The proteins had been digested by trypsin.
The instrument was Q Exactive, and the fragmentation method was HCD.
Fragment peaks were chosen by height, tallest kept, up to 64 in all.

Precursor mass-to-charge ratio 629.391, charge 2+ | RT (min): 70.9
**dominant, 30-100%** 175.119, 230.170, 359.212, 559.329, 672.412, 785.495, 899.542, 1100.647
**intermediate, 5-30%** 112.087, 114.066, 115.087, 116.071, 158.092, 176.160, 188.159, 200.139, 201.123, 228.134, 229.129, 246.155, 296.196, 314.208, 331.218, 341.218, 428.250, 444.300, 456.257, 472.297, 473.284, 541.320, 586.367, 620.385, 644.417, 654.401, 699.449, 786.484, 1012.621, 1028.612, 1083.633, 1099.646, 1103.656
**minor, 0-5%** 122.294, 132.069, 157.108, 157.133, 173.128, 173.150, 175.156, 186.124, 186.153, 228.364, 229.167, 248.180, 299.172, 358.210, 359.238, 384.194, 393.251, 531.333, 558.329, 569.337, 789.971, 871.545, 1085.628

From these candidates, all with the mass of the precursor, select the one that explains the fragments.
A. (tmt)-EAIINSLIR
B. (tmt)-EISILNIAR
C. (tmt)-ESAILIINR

It's B: (tmt)-EISILNIAR. The number of matched b and y ions is 2 for A, 14 for B and 2 for C.

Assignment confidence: high
Marked peaks: Imm-R-NH3 = 112.087 | y1-H2O = 157.108 | y1-NH3 = 158.092 | IS-CO internal = 173.128 | y1 = 175.119 | LN-CO internal = 200.139 | IS internal = 201.123 | LN internal = 228.134 | y2-NH3 = 229.129 | intact tag = 230.170 | y2 = 246.155 | ISI-H2O internal = 296.196 | NIA internal = 299.172 | ISI internal = 314.208 | a1 = 331.218 | ILN internal = 341.218 | b1 = 359.212 | y3 = 359.238 | SILN internal = 428.250 | a2 = 444.300 | y4-NH3 = 456.257 | b2 = 472.297 | y4 = 473.284 | a3 = 531.333 | b3-H2O = 541.320 | b3 = 559.329 | y5-NH3 = 569.337 | y5 = 586.367 | precursor-H2O++ = 620.385 | a4 = 644.417 | b4-H2O = 654.401 | b4 = 672.412 | y6 = 699.449 | b5 = 785.495 | y7 = 786.484 | a6 = 871.545 | b6 = 899.542 | b7 = 1012.621